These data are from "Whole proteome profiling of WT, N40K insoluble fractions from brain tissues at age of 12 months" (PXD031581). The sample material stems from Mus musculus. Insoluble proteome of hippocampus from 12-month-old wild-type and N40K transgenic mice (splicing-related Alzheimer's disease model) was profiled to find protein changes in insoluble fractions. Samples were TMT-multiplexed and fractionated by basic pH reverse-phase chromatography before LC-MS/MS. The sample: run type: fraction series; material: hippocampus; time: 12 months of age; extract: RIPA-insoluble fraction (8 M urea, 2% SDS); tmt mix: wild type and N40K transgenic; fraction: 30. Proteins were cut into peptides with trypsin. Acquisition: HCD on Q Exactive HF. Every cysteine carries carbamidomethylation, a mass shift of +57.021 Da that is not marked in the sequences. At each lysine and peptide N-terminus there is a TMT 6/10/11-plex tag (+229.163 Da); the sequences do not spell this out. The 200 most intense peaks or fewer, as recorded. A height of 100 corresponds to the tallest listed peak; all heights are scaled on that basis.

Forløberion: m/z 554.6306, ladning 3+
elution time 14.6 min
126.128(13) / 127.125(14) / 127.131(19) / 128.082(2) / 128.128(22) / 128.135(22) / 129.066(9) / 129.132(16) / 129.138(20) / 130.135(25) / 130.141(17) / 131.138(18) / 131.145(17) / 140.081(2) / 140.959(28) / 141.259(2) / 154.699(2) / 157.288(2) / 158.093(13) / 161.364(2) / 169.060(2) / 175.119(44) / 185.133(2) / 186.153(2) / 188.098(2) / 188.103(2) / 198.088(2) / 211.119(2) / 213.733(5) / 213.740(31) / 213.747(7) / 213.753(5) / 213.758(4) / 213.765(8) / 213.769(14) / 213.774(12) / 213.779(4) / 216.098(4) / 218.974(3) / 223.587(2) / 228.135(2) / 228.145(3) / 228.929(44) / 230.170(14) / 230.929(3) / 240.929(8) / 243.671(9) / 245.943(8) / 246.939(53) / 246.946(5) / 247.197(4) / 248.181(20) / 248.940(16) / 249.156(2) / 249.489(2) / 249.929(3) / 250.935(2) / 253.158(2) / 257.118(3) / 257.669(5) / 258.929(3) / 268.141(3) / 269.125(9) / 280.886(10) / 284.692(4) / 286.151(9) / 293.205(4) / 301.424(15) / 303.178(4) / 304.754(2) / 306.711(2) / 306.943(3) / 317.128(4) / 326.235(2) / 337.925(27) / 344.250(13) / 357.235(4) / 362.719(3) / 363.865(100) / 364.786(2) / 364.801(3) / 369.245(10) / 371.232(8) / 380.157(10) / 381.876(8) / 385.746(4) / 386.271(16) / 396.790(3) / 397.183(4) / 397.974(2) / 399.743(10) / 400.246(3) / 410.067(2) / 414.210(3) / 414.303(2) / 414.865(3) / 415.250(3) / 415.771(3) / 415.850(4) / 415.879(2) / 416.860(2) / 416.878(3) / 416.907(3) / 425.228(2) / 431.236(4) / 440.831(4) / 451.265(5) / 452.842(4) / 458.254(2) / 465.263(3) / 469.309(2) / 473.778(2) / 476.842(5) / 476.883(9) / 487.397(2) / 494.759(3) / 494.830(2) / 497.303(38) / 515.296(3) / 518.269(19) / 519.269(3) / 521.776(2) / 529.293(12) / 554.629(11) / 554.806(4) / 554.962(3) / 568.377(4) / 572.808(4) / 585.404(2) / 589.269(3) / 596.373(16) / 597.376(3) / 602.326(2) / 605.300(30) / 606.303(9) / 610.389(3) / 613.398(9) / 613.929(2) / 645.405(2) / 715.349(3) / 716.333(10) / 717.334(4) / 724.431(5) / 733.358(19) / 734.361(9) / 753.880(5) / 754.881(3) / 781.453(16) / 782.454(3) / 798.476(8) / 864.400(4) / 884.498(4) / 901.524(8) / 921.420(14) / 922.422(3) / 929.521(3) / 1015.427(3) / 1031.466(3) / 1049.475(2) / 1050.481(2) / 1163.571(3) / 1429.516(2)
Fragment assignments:
175.119: y1+
497.303: b2-NH3+
605.300: y5+
130.135: tag reporter
128.128: tag reporter
128.135: tag reporter
129.138: tag reporter
127.131: tag reporter
733.358: y6+
518.269: y4+
131.138: tag reporter
130.141: tag reporter
131.145: tag reporter
596.373: b3-NH3+
781.453: b5-NH3+
129.132: tag reporter
386.271: b1+
230.170: intact tag
127.125: tag reporter
921.420: y8+
158.093: y1-NH3+
126.128: tag reporter
529.293: b7++
554.629: parent+++
716.333: y6-NH3+
399.743: b5++
734.361: y6+ 13C
286.151: y2-NH3+
606.303: y5+ 13C
613.398: b3+
371.232: b4++
901.524: a6+
798.476: b5+
724.431: b4-NH3+
257.669: b2++
431.236: y3+
303.178: y2+
317.128: internal QGM
864.400: y7+
572.808: b8++
717.334: y6-NH3+ 13C
922.422: y8+ 13C
400.246: b5++ 13C
554.962: parent+++ 13C
1031.466: y9-H2O+
465.263: b6++
519.269: y4+ 13C
782.454: b5-NH3+ 13C
414.210: y3-NH3+
929.521: b6+
362.719: b4-NH3++
715.349: y6-H2O+
597.376: b3-NH3+ 13C
1049.475: y9+
249.156: b2-NH3++
585.404: a3+
1050.481: y9+ 13C
Best candidate: RQVQGMQSSQQR
Probability: 0.99
Modifications: only the fixed ones
Molecular formula: C63[13C]4H117N24[15N]O22S
Monoisotopic mass: 1660.8630 Da
Precursor mass error: +4.2 ppm
Bonds covered: 11 of 11
Protein match: V-type proton ATPase subunit G 2 (Atp6v1g2, Q9WTT4)
Residues: 79-90
Order not shown by the fragments: none